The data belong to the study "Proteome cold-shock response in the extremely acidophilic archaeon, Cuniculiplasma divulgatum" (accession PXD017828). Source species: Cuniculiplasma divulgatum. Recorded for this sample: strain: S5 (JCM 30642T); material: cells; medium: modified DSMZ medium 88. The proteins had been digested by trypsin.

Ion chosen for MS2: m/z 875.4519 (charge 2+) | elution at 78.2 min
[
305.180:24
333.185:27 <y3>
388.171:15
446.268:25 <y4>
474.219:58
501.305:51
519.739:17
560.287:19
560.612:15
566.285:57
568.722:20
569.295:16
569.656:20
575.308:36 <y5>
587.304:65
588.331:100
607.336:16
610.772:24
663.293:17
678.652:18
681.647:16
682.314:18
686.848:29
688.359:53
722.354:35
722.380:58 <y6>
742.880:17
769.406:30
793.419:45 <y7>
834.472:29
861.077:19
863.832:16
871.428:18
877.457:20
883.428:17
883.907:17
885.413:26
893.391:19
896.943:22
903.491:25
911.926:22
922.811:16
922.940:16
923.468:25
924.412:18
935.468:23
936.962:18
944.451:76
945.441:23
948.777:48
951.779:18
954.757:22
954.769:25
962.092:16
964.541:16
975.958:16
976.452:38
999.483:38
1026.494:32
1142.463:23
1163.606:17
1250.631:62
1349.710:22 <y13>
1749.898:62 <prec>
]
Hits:
1. ADTLGSLEAVAFELGTR 90%
Modifications: none | Monoisotopic mass: 1748.8945 Da | Mass error: -3.0 ppm | Backbone bonds with an ion: 6 of 16 | Precursor neutral mass: 1748.889 Da | Residues whose order the peaks leave open: A1-L4, G5-V10, G15-R17